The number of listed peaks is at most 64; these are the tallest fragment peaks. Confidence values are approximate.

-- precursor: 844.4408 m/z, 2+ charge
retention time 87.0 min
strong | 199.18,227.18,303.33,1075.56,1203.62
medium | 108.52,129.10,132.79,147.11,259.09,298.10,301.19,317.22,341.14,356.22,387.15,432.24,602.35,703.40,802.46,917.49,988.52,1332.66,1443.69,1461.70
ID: IIEEGASAN(+0.98)VTAVDGIK
Chance of being right: 99%
Close rivals: -
Mods: deamidation on N9 | Chemical formula: C72H122N18O28 | Explained intensity: 87% | Cleavages seen: 12 of 16 | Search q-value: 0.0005 | From protein: carbonic anhydrase (CA2, C0IX24) | Location: 186-202 | Measured neutral mass: 1686.867 Da | Order not shown by the fragments: G5-A6, A12-V13, G15-I16
Marked peaks:
129.10: y1-H2O
147.11: y1
199.18: a2
227.18: b2
259.09: internal EE
317.22: y3
356.22: b3
387.15: internal EEGA
432.24: y4
602.35: y6
703.40: y7
802.46: y8
917.49: y9
988.52: y10
1075.56: y11
1203.62: y13
1332.66: y14
1443.69: y15-H2O
1461.70: y15

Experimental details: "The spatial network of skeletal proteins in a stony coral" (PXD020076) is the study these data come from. The sample was prepared from Stylophora pistillata. Sample details: material: skeleton (cleaned skeletal powder); treatment: BS3 cross-linking; extract: EDTA-soluble skeletal organic matrix. Proteins were digested with trypsin. Run on Q Exactive HF.